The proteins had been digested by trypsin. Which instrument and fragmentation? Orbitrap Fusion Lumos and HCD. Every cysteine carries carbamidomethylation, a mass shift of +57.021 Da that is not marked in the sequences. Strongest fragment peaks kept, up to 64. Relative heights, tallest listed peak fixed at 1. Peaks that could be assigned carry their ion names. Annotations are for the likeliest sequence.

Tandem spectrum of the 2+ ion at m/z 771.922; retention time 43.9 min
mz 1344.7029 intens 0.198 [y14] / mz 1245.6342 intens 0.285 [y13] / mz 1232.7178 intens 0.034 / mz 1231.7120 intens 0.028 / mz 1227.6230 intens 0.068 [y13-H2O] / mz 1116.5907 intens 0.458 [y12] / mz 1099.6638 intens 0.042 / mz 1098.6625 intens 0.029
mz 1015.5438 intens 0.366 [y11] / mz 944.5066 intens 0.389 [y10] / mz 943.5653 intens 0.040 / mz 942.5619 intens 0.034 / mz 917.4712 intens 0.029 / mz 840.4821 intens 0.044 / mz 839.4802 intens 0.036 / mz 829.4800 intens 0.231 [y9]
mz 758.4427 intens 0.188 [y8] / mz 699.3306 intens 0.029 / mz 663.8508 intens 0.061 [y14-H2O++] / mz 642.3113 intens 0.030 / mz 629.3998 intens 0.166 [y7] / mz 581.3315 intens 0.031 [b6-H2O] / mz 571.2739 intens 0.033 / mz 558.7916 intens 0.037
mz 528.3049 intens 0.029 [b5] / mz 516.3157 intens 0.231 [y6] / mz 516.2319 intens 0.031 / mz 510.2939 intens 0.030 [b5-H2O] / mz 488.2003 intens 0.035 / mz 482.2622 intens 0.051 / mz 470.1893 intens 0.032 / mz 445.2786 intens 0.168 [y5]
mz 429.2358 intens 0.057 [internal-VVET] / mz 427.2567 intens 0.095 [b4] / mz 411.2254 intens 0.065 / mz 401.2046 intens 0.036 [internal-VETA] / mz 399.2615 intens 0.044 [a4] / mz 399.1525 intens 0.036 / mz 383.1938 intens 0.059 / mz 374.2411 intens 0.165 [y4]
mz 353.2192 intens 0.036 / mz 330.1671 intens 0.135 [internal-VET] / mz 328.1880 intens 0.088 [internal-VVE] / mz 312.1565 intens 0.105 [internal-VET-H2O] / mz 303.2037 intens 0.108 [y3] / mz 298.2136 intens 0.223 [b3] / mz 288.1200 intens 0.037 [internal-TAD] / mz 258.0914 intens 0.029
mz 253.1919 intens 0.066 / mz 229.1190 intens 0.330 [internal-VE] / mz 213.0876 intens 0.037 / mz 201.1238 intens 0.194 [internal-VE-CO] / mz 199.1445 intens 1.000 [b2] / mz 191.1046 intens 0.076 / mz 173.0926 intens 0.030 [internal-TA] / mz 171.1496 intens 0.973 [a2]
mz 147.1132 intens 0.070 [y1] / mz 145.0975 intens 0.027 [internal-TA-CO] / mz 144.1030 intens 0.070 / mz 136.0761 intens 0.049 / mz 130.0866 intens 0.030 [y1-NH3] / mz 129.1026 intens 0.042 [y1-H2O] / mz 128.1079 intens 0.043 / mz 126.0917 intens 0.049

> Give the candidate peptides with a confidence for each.
VVVETADAEIAAAGVK, 99%

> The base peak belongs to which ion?
m/z 199.1445, ion b2, the first 2 residues (VV), charge 1+.

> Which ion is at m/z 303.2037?
Identity of m/z 303.2037: y3 - the last 3 residues (GVK), charge 1+.